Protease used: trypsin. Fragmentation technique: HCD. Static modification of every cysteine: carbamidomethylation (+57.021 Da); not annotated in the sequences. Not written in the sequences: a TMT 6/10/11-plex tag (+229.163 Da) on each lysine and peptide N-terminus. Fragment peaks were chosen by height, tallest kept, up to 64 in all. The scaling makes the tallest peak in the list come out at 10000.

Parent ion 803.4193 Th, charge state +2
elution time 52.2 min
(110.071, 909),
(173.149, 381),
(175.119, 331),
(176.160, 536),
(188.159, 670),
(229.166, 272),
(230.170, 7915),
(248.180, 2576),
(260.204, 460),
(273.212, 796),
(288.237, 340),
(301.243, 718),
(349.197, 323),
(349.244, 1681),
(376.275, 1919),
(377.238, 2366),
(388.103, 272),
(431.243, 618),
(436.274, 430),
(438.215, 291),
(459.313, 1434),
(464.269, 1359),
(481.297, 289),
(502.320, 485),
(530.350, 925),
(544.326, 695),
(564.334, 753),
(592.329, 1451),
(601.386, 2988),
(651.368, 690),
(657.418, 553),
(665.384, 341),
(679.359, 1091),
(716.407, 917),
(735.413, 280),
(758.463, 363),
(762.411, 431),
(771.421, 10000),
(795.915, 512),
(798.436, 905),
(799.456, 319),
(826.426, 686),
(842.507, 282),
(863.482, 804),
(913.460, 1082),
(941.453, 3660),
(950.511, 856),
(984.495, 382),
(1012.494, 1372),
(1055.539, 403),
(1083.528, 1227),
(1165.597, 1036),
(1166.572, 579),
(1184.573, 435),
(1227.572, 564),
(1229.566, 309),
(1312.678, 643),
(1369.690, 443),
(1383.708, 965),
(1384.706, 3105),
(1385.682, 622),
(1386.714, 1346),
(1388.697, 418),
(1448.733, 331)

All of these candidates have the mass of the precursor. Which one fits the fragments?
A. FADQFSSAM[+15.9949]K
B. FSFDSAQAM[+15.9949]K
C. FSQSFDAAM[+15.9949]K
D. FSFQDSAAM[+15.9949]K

The answer is FSQSFDAAM[+15.9949]K, option C. Matched b and y ions by option: 4 for A, 5 for B, 10 for C and 7 for D.

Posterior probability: 0.99
Fragment ions: 771.421 -> prec-CH4SO 2+; 230.170 -> cleaved tag; 941.453 -> b6; 601.386 -> y4-CH4SO; 377.238 -> b1; 376.275 -> y1; 349.244 -> a1; 592.329 -> b3; 459.313 -> y2-CH4SO; 1012.494 -> b7; 464.269 -> b2; 1083.528 -> b8; 679.359 -> b4; 913.460 -> a6; 1165.597 -> y9-CH4SO; 530.350 -> y3-CH4SO; 716.407 -> y5-CH4SO; 798.436 -> a5; 950.511 -> y7-CH4SO; 863.482 -> y6-CH4SO; 564.334 -> a3; 651.368 -> a4; 826.426 -> b5; 1166.572 -> b9-CH4SO; 436.274 -> a2; 1055.539 -> a8; 984.495 -> a7; 665.384 -> y4